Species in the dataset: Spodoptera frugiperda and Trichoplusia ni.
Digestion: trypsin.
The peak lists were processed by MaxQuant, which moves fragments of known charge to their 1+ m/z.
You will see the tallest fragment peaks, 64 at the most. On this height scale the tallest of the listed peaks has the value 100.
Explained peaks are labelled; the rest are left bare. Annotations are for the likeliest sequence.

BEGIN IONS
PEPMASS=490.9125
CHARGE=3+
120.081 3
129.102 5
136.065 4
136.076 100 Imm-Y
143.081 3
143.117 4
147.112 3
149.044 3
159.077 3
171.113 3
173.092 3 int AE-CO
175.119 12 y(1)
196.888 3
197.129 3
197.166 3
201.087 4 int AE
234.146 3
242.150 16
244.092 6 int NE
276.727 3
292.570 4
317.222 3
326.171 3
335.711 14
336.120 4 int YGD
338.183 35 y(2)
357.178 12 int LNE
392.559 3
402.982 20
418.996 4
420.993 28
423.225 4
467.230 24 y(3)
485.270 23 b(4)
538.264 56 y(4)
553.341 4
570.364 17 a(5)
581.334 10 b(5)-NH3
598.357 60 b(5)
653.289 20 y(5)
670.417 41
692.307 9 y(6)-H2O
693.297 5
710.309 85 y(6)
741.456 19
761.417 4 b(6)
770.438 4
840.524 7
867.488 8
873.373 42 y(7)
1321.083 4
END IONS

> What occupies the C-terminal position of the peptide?
It is arginine (R).

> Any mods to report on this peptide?
No, there is none to report.

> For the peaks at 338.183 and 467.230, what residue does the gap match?
The gap amounts to 129.047; the matching residue is glutamate (E) at residue mass 129.043.

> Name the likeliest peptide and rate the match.
KLNEIYGDAEYR
Estimated probability: 0.99
Alternatives: nothing close

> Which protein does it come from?
Piwi-like protein Siwi (LOC113497222, A0A7E5VWI4, Trichoplusia ni), residues 765 to 776.

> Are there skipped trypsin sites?
Missed sites: 1, after K1.